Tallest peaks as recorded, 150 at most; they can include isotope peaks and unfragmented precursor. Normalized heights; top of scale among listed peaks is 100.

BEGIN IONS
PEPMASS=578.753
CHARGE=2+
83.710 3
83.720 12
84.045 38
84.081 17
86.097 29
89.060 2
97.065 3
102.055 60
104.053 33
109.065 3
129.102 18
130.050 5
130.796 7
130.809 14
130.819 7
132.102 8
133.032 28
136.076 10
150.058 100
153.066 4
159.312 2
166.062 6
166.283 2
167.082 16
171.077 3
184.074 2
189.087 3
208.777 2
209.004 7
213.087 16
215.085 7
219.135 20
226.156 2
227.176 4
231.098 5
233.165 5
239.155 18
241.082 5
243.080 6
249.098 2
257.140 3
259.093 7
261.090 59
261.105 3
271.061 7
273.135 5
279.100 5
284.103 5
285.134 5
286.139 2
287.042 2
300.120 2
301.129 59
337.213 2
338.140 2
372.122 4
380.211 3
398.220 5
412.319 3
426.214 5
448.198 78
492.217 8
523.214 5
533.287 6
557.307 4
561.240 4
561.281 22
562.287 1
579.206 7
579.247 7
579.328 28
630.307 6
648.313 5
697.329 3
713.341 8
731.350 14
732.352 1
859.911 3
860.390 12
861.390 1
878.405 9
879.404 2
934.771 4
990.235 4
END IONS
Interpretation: YHFISTEEM (very high)
Formula: C52H73N11O17S; Share of listed intensity explained: 63%; Cleavages seen: 6 of 8; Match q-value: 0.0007; Organism: Homo sapiens; Measured neutral mass: 1155.491 Da; Order taken from the database: Y1-H2, T6-E7
Assignments:
y1: 150.058
b3: 448.198
Imm-E: 102.055
y2-H2O: 261.090
b2: 301.129
Imm-E-H2O: 84.045
Imm-M: 104.053
Imm-L/I: 86.097
b4: 561.281
int(TE-H2O): 213.087
b6-H2O: 731.350
b7-H2O: 860.390
Imm-Y: 136.076
b7: 878.405
int(EE): 259.093
a4: 533.287
b5-H2O: 630.307
int(TE): 231.098
b5: 648.313
int(HF): 285.134
int(HFI): 398.220
a2: 273.135
int(EE-H2O): 241.082
y2: 279.100
int(ST): 189.087
int(HF-CO): 257.140
int(ST-H2O): 171.077
b7 M+1: 879.404
int(HF) M+1: 286.139
b6-H2O M+1: 732.352
b4 M+1: 562.287
b7-H2O M+1: 861.390

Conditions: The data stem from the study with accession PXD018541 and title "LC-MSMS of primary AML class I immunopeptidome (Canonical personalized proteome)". Species sampled: Homo sapiens. The study sought tumor-specific antigens for an anti-leukemia vaccine by deep profiling of MHC class I-presented peptides from primary acute myeloid leukemia samples of 19 patients. Immunopeptidomes were searched against personalized canonical proteomes derived from each patient's RNA sequencing. One patient sample was expanded as a xenograft tumor in immunodeficient mice. Conditions of this sample: material: leukemic blasts; clinical group: acute myeloid leukemia; extract: MHC class I peptides. No digest: the peptides were measured without adding a protease. Source instrument: Q Exactive HF.